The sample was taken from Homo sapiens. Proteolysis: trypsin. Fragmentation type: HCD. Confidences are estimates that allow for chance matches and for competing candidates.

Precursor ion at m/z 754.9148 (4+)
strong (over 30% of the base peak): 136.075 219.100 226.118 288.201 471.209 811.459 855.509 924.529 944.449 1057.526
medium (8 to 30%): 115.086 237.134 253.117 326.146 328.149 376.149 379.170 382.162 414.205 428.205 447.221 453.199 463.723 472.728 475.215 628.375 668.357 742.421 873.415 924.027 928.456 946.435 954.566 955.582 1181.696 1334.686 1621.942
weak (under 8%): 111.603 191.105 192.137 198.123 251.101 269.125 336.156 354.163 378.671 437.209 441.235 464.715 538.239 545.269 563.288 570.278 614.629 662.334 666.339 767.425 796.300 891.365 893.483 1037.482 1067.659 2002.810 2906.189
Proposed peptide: VHTSTM[+15.9949]TVAILPQPTEINLVINPKDLR
Confidence in the match: high
Elemental formula: C133H226N36O41S
Calculated monoisotopic mass: 3015.6427 Da
Precursor mass error: -4.2 ppm
What each peak is:
m/z 288.201: y2
m/z 628.375: y5
m/z 742.421: y6
m/z 855.509: y7
m/z 954.566: y8
m/z 1067.659: y9
m/z 1181.696: y10
m/z 1621.942: y14
m/z 811.459: y14²⁺
m/z 924.027: y16²⁺
m/z 237.134: b2
m/z 873.415: b8
m/z 437.209: b8²⁺
m/z 944.449: b9
m/z 472.728: b9²⁺
m/z 1057.526: b10
m/z 328.149: b6-H2O²⁺
m/z 378.671: b7-H2O²⁺
m/z 428.205: b8-H2O²⁺
m/z 463.723: b9-H2O²⁺
m/z 198.123: PQ-CO internal
m/z 226.118: PQ internal
m/z 326.146: HTS internal
m/z 441.235: PTEI internal
m/z 668.357: PTEINL internal
m/z 924.529: y16²⁺ iso1